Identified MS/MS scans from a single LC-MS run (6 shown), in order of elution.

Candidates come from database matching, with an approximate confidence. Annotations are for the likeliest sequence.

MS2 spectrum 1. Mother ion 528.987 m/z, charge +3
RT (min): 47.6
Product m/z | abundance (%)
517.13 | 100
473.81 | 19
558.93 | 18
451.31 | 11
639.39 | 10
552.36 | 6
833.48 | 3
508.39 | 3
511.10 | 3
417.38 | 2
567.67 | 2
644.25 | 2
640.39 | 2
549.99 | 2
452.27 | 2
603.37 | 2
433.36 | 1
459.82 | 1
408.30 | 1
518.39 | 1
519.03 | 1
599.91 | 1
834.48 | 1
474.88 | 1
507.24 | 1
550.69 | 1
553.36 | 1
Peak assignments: 451.31 = y1+; 552.36 = y2+; 639.39 = y3+; 833.48 = b6+; 417.38 = b6++; 473.81 = b7++; 517.13 = b8++; 567.67 = b9++; 508.39 = b8-H2O++; 558.93 = b9-H2O++; 452.27 = y1+ isotope; 553.36 = y2+ isotope; 640.39 = y3+ isotope; 834.48 = b6+ isotope
Best match: (tmtpro)-AALESGISTK(tmtpro) (90%)
Cleavages seen: 4 of 9 | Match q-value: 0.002

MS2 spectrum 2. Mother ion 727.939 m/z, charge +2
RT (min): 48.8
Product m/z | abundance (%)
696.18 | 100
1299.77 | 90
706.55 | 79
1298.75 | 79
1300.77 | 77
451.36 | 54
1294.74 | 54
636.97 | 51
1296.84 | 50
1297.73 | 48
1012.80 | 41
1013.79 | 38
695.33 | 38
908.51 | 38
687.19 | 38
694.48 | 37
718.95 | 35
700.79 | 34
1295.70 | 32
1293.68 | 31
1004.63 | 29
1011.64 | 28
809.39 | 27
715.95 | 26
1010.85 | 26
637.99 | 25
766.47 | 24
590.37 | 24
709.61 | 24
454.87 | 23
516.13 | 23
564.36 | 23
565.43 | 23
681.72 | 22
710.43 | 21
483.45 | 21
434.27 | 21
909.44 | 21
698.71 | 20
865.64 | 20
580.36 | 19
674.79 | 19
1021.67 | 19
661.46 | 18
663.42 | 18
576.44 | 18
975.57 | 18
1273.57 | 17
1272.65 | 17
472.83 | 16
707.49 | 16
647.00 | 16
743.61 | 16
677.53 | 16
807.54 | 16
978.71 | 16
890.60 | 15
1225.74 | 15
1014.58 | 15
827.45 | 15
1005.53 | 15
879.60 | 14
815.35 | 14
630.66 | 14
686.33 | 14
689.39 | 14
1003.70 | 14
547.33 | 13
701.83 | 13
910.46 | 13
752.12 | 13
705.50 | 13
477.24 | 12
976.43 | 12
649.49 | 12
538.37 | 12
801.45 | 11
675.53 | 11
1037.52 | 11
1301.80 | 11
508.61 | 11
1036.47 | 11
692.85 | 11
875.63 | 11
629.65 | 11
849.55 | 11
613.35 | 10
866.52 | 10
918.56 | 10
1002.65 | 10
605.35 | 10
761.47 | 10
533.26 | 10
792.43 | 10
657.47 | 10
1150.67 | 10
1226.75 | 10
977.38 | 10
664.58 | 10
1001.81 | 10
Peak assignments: 451.36 = y1+; 694.48 = y3+; 807.54 = y4+; 908.51 = y5+; 1021.67 = y6+; 434.27 = b1+; 547.33 = b2+; 761.47 = b4+; 890.60 = b5+; 1004.63 = b6+; 718.95 = prec-H2O++; 909.44 = y5+ isotope; 1005.53 = b6+ isotope
Best match: (tmtpro)-EITLENK(tmtpro) (90%)
Cleavages seen: 6 of 6 | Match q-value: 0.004

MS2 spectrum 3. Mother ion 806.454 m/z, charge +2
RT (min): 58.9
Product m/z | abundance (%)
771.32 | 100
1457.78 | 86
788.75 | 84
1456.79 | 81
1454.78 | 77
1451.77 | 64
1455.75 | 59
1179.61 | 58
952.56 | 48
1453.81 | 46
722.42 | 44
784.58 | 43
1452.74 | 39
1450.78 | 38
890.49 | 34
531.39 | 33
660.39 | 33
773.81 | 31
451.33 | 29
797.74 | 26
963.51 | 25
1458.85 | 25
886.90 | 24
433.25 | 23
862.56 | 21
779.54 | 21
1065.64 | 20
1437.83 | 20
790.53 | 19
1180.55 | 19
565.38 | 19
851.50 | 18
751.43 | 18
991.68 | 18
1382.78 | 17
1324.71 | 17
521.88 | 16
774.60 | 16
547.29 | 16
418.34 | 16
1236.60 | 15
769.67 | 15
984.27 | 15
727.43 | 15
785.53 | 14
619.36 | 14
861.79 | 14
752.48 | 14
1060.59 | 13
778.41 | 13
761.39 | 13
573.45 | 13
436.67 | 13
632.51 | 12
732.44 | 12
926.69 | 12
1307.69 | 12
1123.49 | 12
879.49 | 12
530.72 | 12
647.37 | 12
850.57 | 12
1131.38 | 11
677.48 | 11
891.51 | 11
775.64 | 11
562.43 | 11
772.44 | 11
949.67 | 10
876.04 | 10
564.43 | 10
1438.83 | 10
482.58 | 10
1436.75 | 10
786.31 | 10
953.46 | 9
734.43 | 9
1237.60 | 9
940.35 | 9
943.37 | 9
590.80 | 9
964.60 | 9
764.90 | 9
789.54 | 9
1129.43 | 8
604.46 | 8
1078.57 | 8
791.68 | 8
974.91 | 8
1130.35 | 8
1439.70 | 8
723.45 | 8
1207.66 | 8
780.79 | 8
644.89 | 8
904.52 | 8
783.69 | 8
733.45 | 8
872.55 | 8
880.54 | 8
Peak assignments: 722.42 = y6+; 851.50 = y7+; 952.56 = y8+; 1065.64 = y9+; 1179.61 = y10+; 433.25 = b1+; 547.29 = b2+; 660.39 = b3+; 761.39 = b4+; 890.49 = b5+; 1078.57 = b7+; 1324.71 = b9+; 1437.83 = b10+; 872.55 = b5-H2O+; 1060.59 = b7-H2O+; 1207.66 = b8-H2O+; 1307.69 = b9-NH3+; 723.45 = y6+ isotope; 891.51 = b5+ isotope; 953.46 = y8+ isotope; 1180.55 = y10+ isotope; 1438.83 = b10+ isotope
Best match: (tmtpro)-QNITETSFVLR (99%)
Cleavages seen: 8 of 10 | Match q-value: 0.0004

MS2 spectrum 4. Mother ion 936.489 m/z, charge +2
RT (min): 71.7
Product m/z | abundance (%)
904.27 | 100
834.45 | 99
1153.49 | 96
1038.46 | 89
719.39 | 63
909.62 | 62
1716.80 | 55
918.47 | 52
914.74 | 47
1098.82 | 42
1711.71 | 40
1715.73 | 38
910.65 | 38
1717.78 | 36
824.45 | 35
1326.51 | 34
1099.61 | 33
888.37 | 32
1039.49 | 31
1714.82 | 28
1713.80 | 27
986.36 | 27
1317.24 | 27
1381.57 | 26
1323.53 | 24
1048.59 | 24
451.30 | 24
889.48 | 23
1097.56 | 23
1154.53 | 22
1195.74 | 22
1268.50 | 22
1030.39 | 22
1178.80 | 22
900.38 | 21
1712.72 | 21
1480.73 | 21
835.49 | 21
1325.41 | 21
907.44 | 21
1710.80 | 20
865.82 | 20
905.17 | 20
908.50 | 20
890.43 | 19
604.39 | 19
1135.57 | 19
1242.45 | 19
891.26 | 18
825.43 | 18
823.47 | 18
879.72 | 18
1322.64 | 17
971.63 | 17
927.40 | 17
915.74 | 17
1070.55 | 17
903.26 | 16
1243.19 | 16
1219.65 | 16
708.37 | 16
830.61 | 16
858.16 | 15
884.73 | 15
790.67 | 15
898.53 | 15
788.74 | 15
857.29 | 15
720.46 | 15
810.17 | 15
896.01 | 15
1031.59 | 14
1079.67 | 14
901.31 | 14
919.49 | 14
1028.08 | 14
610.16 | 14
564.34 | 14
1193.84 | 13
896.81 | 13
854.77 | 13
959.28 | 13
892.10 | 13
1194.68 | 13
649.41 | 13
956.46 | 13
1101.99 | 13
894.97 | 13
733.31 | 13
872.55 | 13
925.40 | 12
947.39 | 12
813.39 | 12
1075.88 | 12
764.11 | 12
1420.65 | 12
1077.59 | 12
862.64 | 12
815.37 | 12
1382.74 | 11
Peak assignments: 824.45 = y7+; 925.40 = y8+; 1038.46 = y9+; 1153.49 = y10+; 1268.50 = y11+; 1381.57 = y12+; 1480.73 = y13+; 604.39 = b3+; 719.39 = b4+; 834.45 = b5+; 947.39 = b6+; 1048.59 = b7+; 1135.57 = b8+; 927.40 = prec-H2O++; 720.46 = b4+ isotope; 825.43 = y7+ isotope; 835.49 = b5+ isotope; 1039.49 = y9+ isotope; 1154.53 = y10+ isotope; 1382.74 = y12+ isotope
Best match: (tmtpro)-SVLDDLTSC(cam)TTSLR (99%)
Cleavages seen: 8 of 13 | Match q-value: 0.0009

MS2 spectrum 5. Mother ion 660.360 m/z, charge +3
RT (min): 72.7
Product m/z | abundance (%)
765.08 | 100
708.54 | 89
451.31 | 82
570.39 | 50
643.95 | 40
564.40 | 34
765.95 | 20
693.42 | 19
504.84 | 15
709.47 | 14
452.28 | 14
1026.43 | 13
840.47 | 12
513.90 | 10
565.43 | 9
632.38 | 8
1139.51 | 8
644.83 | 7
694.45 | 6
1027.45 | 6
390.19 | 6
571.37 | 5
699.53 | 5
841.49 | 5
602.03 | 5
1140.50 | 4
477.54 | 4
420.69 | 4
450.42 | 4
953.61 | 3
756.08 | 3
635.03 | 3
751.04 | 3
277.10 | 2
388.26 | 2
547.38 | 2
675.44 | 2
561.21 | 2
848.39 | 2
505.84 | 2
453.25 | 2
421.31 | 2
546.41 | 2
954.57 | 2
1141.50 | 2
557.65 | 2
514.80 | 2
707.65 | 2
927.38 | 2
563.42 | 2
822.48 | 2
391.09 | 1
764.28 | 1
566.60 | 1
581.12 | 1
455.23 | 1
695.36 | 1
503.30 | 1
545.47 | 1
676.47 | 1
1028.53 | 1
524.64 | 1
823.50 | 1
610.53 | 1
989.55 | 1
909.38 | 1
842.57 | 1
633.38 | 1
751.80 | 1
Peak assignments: 451.31 = y1+; 564.40 = y2+; 693.42 = y3+; 840.47 = y4+; 420.69 = y4++; 953.61 = y5+; 927.38 = b6+; 1026.43 = b7+; 513.90 = b7++; 1139.51 = b8+; 570.39 = b8++; 643.95 = b9++; 708.54 = b10++; 765.08 = b11++; 547.38 = y2-NH3+; 675.44 = y3-H2O+; 504.84 = b7-H2O++; 561.21 = b8-H2O++; 699.53 = b10-H2O++; 756.08 = b11-H2O++; 452.28 = y1+ isotope; 565.43 = y2+ isotope; 676.47 = y3-H2O+ isotope; 694.45 = y3+ isotope; 841.49 = y4+ isotope; 954.57 = y5+ isotope; 1027.45 = b7+ isotope; 1140.50 = b8+ isotope
Best match: (tmtpro)-DM(ox)DSGTVLFEIK(tmtpro) (99%)
Cleavages seen: 6 of 11 | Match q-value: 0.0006

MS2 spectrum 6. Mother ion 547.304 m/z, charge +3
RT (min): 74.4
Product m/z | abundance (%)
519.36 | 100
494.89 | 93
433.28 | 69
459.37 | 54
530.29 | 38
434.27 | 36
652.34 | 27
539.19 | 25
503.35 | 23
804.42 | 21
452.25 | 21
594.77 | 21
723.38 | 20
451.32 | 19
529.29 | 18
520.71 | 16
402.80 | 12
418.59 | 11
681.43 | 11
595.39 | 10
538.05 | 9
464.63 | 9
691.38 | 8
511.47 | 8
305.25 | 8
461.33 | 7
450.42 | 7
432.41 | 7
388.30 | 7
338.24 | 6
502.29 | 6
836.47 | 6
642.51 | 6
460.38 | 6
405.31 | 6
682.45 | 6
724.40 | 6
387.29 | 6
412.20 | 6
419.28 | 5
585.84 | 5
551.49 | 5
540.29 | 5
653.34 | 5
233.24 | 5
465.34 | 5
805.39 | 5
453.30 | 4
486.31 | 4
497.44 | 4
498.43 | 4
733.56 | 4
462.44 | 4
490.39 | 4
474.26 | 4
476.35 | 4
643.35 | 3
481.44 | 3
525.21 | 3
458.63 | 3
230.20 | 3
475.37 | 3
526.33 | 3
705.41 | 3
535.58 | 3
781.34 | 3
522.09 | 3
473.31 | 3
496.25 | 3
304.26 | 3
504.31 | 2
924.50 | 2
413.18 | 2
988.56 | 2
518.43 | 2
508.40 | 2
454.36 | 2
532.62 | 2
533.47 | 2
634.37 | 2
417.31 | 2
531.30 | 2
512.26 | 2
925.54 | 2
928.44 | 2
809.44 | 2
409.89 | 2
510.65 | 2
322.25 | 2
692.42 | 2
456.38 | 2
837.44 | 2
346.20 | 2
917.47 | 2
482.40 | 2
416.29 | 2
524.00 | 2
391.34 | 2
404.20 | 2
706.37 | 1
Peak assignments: 338.24 = y2+; 452.25 = y3+; 539.19 = y4+; 652.34 = y5+; 723.38 = y6+; 836.47 = y7+; 418.59 = y7++; 691.38 = b4+; 804.42 = b5+; 402.80 = b5++; 459.37 = b6++; 988.56 = b7+; 494.89 = b7++; 594.77 = b9++; 453.30 = y3+ isotope; 540.29 = y4+ isotope; 653.34 = y5+ isotope; 692.42 = b4+ isotope; 805.39 = b5+ isotope; 837.44 = y7+ isotope
Best match: (tmtpro)-AEDAIIALSNYR (90%)
Cleavages seen: 7 of 11 | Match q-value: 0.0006

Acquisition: Sample species: Homo sapiens. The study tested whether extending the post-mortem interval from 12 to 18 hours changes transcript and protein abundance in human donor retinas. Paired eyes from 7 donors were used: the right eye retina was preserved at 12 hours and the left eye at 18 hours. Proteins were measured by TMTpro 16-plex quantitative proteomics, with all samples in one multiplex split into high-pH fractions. enzyme=trypsin. Note that the data were acquired on Orbitrap Eclipse with CID fragmentation. The fragment scans are low resolution (about ±0.5 m/z).